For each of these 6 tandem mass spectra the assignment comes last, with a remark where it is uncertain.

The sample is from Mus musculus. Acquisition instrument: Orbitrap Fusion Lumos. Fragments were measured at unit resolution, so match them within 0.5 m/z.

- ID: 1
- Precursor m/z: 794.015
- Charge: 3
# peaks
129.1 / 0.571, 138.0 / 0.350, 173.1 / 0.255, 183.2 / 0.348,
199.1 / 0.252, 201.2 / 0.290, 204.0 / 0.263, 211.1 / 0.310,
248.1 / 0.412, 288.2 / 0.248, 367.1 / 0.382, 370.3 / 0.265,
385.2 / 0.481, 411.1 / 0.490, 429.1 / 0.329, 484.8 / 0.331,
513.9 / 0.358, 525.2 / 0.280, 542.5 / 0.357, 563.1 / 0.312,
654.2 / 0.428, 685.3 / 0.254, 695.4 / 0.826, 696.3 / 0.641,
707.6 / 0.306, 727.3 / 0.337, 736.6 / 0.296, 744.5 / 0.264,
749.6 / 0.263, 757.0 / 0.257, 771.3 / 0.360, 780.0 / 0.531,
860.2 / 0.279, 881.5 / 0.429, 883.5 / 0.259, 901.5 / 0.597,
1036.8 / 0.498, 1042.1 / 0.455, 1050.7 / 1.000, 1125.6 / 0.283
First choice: none found

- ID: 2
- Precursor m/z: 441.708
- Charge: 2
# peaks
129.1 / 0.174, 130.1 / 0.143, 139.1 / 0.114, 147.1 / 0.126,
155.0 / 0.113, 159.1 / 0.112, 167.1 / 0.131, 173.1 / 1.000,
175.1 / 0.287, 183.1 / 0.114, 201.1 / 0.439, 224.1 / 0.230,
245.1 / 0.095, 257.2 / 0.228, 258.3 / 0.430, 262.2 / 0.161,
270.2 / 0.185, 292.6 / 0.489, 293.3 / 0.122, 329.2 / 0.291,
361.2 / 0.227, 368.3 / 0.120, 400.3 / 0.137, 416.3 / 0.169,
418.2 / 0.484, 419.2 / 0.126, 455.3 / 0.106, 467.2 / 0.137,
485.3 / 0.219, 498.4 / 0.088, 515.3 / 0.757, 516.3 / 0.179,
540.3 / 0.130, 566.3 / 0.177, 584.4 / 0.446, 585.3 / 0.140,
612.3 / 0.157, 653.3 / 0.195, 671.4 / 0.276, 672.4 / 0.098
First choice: ISVS(ph)SPGR (confidence 75%); EAVS(ph)QLR (confidence 10%); ISVSS(ph)PGR (confidence 5%)
Peak labels for the first candidate:
173.1 a2
584.4 y6-H3PO4
201.1 b2
329.2 y3
175.1 y1
671.4 y7-H3PO4
485.3 y5-H3PO4
416.3 y4
585.3 y6-H3PO4 iso1
467.2 b4
183.1 b2-H2O
672.4 y7-H3PO4 iso1

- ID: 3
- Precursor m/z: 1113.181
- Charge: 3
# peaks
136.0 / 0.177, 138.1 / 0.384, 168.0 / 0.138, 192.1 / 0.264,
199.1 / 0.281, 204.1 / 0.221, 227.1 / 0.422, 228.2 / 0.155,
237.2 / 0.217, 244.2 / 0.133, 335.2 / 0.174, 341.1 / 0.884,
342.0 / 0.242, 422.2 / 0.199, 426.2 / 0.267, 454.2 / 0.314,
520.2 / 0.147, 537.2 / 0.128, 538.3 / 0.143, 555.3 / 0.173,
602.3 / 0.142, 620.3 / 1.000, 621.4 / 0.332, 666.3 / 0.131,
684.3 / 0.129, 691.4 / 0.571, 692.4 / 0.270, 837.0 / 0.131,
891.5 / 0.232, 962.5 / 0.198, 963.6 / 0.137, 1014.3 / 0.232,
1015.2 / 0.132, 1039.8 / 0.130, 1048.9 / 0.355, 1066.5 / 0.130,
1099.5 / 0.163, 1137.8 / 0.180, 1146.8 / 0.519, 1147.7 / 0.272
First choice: no confident match

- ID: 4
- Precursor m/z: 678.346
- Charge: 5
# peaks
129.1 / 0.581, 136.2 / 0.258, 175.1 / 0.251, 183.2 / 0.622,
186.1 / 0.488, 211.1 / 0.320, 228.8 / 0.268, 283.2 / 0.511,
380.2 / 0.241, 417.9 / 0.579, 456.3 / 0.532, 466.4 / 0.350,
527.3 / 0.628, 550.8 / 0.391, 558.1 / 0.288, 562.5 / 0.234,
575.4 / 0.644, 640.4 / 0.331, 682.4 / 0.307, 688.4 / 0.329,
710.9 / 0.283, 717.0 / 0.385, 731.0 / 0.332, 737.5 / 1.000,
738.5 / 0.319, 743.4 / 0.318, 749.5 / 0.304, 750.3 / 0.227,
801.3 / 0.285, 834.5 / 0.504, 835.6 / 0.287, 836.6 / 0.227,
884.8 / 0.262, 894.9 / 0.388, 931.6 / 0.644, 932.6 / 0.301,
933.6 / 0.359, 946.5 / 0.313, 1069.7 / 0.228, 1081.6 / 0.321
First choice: no reliable match

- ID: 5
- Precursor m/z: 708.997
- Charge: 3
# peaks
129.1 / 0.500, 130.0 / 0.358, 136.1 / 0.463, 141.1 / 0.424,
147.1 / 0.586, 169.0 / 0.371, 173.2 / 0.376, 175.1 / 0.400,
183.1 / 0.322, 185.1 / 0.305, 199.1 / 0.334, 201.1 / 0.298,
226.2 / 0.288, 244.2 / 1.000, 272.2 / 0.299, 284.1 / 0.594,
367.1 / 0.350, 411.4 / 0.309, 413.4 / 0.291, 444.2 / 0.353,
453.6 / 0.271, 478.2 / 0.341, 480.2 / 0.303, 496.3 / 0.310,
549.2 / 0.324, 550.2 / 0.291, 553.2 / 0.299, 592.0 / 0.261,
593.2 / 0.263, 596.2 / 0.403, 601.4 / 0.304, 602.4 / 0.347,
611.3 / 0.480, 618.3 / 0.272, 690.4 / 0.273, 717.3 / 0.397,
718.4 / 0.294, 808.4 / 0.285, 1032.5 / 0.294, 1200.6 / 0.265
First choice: unassigned

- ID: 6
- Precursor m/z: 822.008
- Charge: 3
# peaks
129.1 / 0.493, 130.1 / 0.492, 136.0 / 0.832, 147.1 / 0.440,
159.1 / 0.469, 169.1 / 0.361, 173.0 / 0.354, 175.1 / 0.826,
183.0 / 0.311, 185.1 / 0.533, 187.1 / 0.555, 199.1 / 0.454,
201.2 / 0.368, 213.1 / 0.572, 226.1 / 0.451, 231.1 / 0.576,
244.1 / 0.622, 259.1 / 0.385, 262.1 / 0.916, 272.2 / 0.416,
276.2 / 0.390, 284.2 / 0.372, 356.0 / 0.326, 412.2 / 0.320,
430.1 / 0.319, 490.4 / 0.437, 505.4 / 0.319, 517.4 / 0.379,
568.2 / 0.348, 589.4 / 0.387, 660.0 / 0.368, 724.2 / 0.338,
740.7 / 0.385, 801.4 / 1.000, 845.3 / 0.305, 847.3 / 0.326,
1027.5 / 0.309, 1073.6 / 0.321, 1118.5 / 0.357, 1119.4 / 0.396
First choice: unassigned